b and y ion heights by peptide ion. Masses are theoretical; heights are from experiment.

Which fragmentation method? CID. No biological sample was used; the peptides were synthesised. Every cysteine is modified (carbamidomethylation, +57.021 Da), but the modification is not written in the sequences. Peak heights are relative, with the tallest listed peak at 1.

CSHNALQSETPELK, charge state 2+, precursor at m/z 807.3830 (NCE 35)
260.197 0.07 y_2
385.129 0.04 b_3
389.239 0.02 y_3
449.695 0.02 b_8++
466.240 0.02 y_8++
486.292 0.42 y_4
499.172 0.09 b_4
564.741 0.03 b_10++
570.209 0.15 b_5
587.340 0.26 y_5
677.788 0.06 b_12++
683.293 0.19 b_6
683.852 1.00 y_12++
716.383 0.08 y_6
727.368 0.05 y_13++
734.330 0.05 b_13++
811.352 0.02 b_7
898.384 0.05 b_8
931.473 0.17 y_8
1027.426 0.15 b_9
1044.557 0.24 y_9
1115.594 0.19 y_10
1128.474 0.26 b_10
1229.637 0.20 y_11
1354.569 0.09 b_12
1366.696 0.02 y_12
1467.653 0.04 b_13

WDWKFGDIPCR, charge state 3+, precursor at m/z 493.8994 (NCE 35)
216.605 0.29 y_3++
273.147 0.03 y_4++
302.114 0.09 b_2
335.150 0.06 y_2
359.171 0.06 y_6++
432.202 1.00 y_3
468.206 0.06 b_7++
488.193 0.16 b_3
524.748 0.19 b_8++
545.286 0.07 y_4
589.792 0.57 y_9++
616.288 0.03 b_4
647.306 0.31 y_10++
653.290 0.01 b_10++
660.313 0.03 y_5
717.335 0.01 y_6
864.403 0.03 y_7
935.405 0.07 b_7
1048.489 0.03 b_8

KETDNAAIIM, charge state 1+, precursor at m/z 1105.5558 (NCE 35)
474.219 0.05 b_4
588.262 0.02 b_5
659.299 0.07 b_6
730.337 0.14 b_7
843.421 0.76 b_8
848.418 0.02 y_8
956.505 1.00 b_9

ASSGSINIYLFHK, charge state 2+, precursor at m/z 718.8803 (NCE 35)
284.172 0.09 y_2
303.130 0.03 b_4
390.162 0.04 b_5
410.739 0.06 y_6++
431.240 0.31 y_3
467.761 0.05 y_7++
503.246 0.08 b_6
524.303 0.04 y_8++
544.324 0.33 y_4
567.819 0.13 y_9++
596.330 0.28 y_10++
617.289 0.14 b_7
639.846 1.00 y_11++
645.828 0.12 b_12++
683.362 0.63 y_12++
707.388 0.77 y_5
730.373 0.19 b_8
820.472 0.27 y_6
893.436 0.06 b_9
934.515 0.77 y_7
1006.520 0.07 b_10
1047.599 0.34 y_8
1134.631 0.12 y_9
1153.589 0.07 b_11
1191.652 0.09 y_10
1278.684 0.08 y_11
1290.648 0.22 b_12